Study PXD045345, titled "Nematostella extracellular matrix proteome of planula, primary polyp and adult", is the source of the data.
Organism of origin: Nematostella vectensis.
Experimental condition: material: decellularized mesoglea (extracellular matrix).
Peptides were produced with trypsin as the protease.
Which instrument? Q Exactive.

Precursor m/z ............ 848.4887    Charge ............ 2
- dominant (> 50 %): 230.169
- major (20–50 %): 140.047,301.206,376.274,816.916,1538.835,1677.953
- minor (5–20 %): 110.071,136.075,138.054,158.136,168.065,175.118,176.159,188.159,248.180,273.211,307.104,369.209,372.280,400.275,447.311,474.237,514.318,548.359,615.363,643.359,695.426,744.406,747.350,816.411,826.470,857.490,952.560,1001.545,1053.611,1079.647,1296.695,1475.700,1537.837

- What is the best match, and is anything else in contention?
  (+229.16)-AVNETIGSFTAK(+229.16)
P(correct): 99%

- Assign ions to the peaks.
    376.274 y1
  447.311 y2
  548.359 y3
  695.426 y4
  952.560 y7
  1053.611 y8
  1296.695 y10
  301.206 b1
  400.275 b2
  514.318 b3
  643.359 b4
  744.406 b5
  857.490 b6
  1001.545 b8
  273.211 a1
  372.280 a2
  615.363 a4
  230.169 tag ion

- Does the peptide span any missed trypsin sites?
  No missed cleavages.

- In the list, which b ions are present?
  b1, b2, b3, b4, b5, b6 and b8.

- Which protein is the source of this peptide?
  Uncharacterized protein (NEMVEDRAFT_v1g245209, A7SGX7), residues 225 to 236.

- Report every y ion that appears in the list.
  y1, y2, y3, y4, y7, y8 and y10.